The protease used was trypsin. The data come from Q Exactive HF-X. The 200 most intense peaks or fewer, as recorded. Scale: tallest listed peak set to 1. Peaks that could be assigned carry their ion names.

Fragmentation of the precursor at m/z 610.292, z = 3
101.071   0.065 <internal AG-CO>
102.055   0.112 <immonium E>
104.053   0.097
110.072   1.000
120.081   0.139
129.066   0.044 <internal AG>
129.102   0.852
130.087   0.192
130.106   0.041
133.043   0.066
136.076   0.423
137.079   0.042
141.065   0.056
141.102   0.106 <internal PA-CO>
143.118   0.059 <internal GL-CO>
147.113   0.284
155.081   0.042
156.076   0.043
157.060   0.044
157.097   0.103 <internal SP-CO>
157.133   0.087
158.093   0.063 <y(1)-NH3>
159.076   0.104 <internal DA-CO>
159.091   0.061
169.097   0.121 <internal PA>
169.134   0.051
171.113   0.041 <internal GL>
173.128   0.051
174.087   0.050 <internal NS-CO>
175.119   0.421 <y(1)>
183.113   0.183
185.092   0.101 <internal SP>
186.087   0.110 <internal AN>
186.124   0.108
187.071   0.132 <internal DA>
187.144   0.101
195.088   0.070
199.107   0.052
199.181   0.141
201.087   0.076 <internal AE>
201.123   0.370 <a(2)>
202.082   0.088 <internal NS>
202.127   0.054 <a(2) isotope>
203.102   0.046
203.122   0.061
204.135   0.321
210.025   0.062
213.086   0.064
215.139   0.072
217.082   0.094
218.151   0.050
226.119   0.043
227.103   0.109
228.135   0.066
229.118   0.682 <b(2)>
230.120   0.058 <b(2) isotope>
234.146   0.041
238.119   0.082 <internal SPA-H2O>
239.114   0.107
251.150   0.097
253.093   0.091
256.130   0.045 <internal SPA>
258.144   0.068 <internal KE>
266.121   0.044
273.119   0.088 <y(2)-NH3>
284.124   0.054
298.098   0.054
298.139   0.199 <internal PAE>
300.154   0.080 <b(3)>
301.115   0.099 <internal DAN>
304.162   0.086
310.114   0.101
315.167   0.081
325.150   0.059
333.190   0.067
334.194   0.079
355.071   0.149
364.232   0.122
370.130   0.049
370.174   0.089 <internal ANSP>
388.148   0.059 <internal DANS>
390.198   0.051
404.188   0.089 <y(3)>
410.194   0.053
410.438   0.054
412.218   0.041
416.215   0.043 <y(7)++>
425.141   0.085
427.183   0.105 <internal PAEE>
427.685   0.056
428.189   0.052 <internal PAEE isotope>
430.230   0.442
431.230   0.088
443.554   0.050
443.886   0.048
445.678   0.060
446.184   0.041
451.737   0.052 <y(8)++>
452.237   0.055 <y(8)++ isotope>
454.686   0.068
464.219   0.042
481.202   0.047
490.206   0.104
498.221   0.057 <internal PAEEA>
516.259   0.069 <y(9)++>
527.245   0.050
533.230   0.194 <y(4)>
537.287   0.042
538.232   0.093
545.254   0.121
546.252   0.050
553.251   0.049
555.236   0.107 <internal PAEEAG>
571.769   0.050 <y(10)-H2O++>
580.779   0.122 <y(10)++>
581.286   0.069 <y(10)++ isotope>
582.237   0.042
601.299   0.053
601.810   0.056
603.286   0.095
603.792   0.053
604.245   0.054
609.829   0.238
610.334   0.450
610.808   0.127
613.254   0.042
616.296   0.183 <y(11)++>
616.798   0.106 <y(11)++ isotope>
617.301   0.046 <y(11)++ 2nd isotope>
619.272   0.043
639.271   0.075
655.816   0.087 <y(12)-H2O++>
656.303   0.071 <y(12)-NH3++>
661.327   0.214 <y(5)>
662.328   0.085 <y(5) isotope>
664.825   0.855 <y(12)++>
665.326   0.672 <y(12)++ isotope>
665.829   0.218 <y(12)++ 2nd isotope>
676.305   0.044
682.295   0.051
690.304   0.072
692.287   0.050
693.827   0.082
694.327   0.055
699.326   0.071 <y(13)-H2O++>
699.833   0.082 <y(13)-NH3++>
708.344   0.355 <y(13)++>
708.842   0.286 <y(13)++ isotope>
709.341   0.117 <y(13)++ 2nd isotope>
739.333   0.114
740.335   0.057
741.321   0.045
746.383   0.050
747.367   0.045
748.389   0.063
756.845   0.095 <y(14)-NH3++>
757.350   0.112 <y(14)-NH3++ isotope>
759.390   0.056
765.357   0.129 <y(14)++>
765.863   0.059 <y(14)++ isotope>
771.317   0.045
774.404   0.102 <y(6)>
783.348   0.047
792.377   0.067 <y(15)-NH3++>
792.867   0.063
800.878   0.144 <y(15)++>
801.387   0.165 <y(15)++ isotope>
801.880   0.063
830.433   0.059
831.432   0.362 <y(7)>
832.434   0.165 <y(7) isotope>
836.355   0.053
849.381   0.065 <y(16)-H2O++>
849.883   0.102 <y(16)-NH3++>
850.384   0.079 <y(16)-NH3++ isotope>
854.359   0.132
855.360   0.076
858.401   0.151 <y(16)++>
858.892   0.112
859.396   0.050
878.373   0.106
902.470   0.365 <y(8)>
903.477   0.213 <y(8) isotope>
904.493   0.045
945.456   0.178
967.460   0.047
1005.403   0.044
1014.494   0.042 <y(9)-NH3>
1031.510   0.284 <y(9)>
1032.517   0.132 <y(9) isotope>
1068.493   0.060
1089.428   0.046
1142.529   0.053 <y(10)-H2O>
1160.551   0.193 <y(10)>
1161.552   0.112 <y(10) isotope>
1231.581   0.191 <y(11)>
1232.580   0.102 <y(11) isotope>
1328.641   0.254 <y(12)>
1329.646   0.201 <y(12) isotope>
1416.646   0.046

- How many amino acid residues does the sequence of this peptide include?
  17 residues long.

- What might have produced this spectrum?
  {"IDANSPAEEAGLKENDR": "near certain, 99%"}
Probably co-isolated: ILHTGVC[Carbamidomethyl]HTDAYTLDGHDPEGK (4+), giving y(1) 147.113, y(2) 204.135, b(3) 364.232, y(4) 430.230, y(5) 545.254, y(7) 739.333, y(8) 854.359, y(10) 1068.493